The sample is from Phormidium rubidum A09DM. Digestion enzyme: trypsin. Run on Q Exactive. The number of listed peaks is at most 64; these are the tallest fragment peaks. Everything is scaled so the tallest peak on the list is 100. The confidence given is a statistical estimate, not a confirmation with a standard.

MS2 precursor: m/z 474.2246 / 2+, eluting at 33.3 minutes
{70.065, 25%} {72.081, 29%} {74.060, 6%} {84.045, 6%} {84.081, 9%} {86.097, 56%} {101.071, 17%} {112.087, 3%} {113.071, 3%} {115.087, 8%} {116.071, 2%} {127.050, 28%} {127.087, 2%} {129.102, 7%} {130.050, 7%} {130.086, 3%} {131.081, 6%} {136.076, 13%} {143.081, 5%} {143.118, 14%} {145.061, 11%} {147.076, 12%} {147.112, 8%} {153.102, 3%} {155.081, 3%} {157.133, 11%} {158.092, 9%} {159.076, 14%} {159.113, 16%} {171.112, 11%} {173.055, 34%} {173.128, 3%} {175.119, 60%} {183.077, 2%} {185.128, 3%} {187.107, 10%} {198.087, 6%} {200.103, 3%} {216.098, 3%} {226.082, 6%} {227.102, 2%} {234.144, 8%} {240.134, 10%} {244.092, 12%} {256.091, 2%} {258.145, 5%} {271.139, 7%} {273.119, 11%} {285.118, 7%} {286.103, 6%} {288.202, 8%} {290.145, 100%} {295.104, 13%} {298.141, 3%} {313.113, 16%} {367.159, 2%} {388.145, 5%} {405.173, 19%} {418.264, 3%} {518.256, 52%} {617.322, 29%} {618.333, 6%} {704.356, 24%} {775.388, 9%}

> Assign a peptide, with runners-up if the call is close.
GDASVLDDR
Assignment confidence: near certain, 99%

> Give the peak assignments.
y1 = 175.119 | y2 = 290.145 | y3 = 405.173 | y4 = 518.256 | y5 = 617.322 | y6 = 704.356 | y7 = 775.388 | b2 = 173.055 | b3 = 244.092 | y1-NH3 = 158.092 | y2-NH3 = 273.119 | y3-NH3 = 388.145 | b3-H2O = 226.082 | b4-H2O = 313.113 | a2 = 145.061 | a3 = 216.098 | internal-AS-CO = 131.081 | internal-AS = 159.076 | internal-SV-CO = 159.113 | internal-SV = 187.107 | internal-ASV-H2O = 240.134 | internal-ASV = 258.145 | imm. V = 72.081 | imm. L/I = 86.097 | imm. R-NH3 = 112.087

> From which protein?
Phycoerythrin Beta subunit (cpeB, A0A0E4G455), residues 91 to 99 (not unique: other genes encoding it, 2).

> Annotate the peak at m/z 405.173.
The peak at m/z 405.173 is y3: the last 3 residues (DDR), charge 1+.